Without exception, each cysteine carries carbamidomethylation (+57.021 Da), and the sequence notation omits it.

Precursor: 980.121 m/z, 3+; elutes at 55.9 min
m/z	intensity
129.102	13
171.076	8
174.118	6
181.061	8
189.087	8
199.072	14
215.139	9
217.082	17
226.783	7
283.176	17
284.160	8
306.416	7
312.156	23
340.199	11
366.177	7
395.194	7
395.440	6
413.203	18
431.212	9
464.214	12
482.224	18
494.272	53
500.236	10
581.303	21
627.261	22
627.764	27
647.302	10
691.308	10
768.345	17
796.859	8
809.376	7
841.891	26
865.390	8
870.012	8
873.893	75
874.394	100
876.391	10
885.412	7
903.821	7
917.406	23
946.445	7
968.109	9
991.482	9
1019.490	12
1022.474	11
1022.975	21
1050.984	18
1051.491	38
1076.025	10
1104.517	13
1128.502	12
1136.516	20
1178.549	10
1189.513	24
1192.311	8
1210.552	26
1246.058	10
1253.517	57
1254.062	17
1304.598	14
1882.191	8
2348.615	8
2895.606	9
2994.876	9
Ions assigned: y15 1253.52, y15++ 627.26, y16++ 691.31, y18++ 768.35, y19++ 796.86, y21++ 873.89, y22++ 917.41, y24++ 1022.47, y25++ 1050.98, y28++ 1210.55, y29++ 1254.06, y30++ 1304.60, b2 217.08, b4 431.21, b11 1104.52, y15-CH4SO 1189.51, y21-CH4SO++ 841.89, y21-NH3++ 865.39, y22-CH4SO++ 885.41, y27-NH3++ 1128.50, y28-CH4SO++ 1178.55, b2-H2O 199.07, b3-H2O 312.16, b4-H2O 413.20, b5-H2O 500.24, b6-H2O 647.30, a2 189.09, LT internal 215.14, PGK internal 283.18, GPGK internal 340.20, PGGPG internal 366.18, PGGPGK internal 494.27, y15++ isotope 627.76, y21++ isotope 874.39, y24++ isotope 1022.98, y25++ isotope 1051.49
Suggested sequence: ESLTSFGN(+0.98)GPLSPGGPGKPGGGGGGSGSSSM(+15.99)SR selected as M+1
Estimated probability: 0.75
Also possible: ESLTSFGNGPLSPGGPGKPGGGGGGSGSSSM(+15.99)SR selected as M+2 (0.10)
The extra dalton could be deamidation or an isotope peak.
Precursor neutral mass: 2937.341 Da (M+1 peak)

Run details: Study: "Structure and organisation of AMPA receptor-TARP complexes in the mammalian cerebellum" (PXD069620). In terms of species, the sample is from Sus scrofa domesticus. Synaptosomes were solubilised in digitonin or LMNG, with optional anti-GluA2 pre-depletion, then GluA4 complexes were purified by nanobody. Eluates were reduced, alkylated and trypsin-digested, then desalted on stage tips. Nano-LC C18 Q Exactive Plus DDA top15; MaxQuant LFQ/iBAQ. Experimental condition: material: cerebellar synaptosome AMPA receptor complexes; treatment: GluA4 nanobody (Nb74) pull-down. The digestion used trypsin. MS instrument: Q Exactive Plus | fragmentation: HCD.